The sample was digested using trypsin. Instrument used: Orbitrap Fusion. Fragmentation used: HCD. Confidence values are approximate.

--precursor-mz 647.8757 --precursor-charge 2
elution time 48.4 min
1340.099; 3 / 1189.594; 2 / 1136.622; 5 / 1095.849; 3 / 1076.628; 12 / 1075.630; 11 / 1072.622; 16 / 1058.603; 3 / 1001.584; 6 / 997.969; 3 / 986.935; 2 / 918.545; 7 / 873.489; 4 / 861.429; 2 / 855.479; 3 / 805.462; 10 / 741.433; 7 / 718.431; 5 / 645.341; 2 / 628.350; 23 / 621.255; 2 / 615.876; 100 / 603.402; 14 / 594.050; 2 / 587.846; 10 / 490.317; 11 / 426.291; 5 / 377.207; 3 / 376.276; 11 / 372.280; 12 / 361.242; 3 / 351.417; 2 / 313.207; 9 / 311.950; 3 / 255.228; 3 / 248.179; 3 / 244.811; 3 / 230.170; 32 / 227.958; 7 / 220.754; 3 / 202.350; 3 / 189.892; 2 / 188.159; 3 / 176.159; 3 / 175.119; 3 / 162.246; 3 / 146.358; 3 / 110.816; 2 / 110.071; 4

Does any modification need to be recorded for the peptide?
Yes, the peptide carries a TMT 6/10/11-plex tag on the N-terminus, oxidation on M1 and a TMT 6/10/11-plex tag on K7.

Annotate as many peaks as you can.
intact tag 230.17; y1 376.28; b1 377.21; b2-CH4SO 426.29; y2 490.32; y3 603.40; parent-CH4SO 2+ 615.88; b4-CH4SO 628.35; y4 718.43; b5-CH4SO 741.43; y5 805.46; b6-CH4SO 855.48; y6 918.55

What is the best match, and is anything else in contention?
(tmt)-M(ox)ISDINK(tmt)
Match confidence: high, 99%

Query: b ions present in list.
b1.

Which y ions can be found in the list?
y1, y2, y3, y4, y5 and y6.

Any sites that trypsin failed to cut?
It has none.

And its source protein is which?
Spectrin beta chain (beta-Spec, Q00963), residues 384 to 390.